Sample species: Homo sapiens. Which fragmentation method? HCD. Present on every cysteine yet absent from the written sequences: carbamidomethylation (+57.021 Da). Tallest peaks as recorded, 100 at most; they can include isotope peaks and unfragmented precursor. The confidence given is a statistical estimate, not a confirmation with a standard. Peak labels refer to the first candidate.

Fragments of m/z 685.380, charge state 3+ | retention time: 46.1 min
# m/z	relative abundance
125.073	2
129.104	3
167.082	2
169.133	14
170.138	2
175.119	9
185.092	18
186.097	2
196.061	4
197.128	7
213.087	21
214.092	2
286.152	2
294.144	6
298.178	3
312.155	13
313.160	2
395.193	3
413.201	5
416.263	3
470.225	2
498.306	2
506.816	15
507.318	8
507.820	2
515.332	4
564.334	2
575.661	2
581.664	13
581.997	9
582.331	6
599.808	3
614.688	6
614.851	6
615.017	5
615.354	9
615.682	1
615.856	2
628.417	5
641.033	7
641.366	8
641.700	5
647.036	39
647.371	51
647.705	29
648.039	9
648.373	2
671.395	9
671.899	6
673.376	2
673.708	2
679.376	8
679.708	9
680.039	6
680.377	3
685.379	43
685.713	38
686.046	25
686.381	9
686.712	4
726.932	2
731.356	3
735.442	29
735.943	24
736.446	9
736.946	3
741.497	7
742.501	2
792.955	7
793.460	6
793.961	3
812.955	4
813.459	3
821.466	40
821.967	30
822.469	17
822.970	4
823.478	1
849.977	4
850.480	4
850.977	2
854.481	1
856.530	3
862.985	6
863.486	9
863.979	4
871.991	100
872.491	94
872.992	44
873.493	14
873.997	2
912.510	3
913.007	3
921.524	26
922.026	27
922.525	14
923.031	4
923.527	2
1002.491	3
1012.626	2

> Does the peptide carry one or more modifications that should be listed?
No reportable modification.

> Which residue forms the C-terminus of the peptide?
Arginine, symbol R.

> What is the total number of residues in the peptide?
18 residues in total.

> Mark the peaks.
y1 175.119, y3 416.263, y4 515.332, y5 628.417, y6 741.497, y7 856.530, y8 1012.626, y8^2 506.816, y9^2 564.334, y10^2 614.851, y11^2 671.395, y12^2 735.442, y13^2 792.955, y14^2 821.466, y15^2 871.991, y15^3 581.664, y16^2 921.524, y16^3 614.688, y17^3 647.036, b2 213.087, b3 312.155, b4 413.201, b5 470.225, b11^2 599.808, y2-NH3 286.152, y4-NH3 498.306, y12-NH3^2 726.932, y14-NH3^2 812.955, y15-H2O^2 862.985, y15-NH3^2 863.486, y16-H2O^2 912.510, b3-H2O 294.144, b4-H2O 395.193, a2 185.092, parent-H2O^3 679.376, parent^3 685.379, internal-PV-CO 169.133, internal-PV 197.128, internal-PVT 298.178, internal-PV-CO isotope 170.138, a2 isotope 186.097, b2 isotope 214.092, b3 isotope 313.160, y8^2 isotope 507.318, y8^2 2nd isotope 507.820, y15^3 isotope 581.997, y15^3 2nd isotope 582.331, y16^3 isotope 615.017, y16^3 2nd isotope 615.354, y17^3 isotope 647.371, y17^3 2nd isotope 647.705, y17^3 3rd isotope 648.039, y11^2 isotope 671.899, parent-H2O^3 isotope 679.708, parent-H2O^3 2nd isotope 680.039, parent-H2O^3 3rd isotope 680.377, parent^3 isotope 685.713, parent^3 2nd isotope 686.046, parent^3 3rd isotope 686.381, y12^2 isotope 735.943, y12^2 2nd isotope 736.446, y12^2 3rd isotope 736.946, y6 isotope 742.501, y13^2 isotope 793.460, y13^2 2nd isotope 793.961, y14-NH3^2 isotope 813.459, y14^2 isotope 821.967, y14^2 2nd isotope 822.469, y14^2 3rd isotope 822.970, y15^2 isotope 872.491, y15^2 2nd isotope 872.992, y15^2 3rd isotope 873.493, y16-H2O^2 isotope 913.007, y16^2 isotope 922.026, y16^2 2nd isotope 922.525, y16^2 3rd isotope 923.031

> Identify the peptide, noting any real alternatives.
DPVTGDKLTDRDIIVLQR, probability 0.99